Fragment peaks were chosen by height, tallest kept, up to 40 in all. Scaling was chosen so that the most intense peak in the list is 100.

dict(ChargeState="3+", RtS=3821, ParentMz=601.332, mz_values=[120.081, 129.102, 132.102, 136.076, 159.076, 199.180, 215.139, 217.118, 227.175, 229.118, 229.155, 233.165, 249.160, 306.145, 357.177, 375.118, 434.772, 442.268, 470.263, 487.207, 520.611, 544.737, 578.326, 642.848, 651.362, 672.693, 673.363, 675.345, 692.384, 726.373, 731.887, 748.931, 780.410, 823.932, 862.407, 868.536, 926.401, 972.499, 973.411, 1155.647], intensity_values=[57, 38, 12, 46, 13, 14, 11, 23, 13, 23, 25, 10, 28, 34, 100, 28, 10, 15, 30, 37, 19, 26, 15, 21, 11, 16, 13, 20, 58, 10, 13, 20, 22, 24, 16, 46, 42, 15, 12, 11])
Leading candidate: TGFIVEADTPGIQIGRK 90%
PTMs: none
Elemental formula: C80H132N22O25
Share of listed intensity explained: 32%
Cleavages seen: 6 of 16
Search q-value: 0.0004
Species: Homo sapiens
Neutral mass: 1800.974 Da
Explained peaks: 692.384: y13++, 120.081: Imm-F, 868.536: y8, 129.102: y1-H2O, 306.145: b3, 642.848: y12++, 748.931: y14++, 578.326: y11++, 159.076: b2, 1155.647: y11, 434.772: y8++

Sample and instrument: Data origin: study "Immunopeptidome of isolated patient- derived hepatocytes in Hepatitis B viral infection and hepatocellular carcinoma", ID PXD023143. The sample is from Homo sapiens. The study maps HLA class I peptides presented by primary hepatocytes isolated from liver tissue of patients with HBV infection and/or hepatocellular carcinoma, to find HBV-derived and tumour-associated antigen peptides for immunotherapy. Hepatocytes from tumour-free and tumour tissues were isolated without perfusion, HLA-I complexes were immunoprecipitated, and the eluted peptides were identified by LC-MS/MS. Sample conditions: extract: HLA-I bound peptides (immunoprecipitation). The peptides went into the measurement without being digested by a protease. Note that the data were acquired on Orbitrap Fusion Lumos with HCD fragmentation.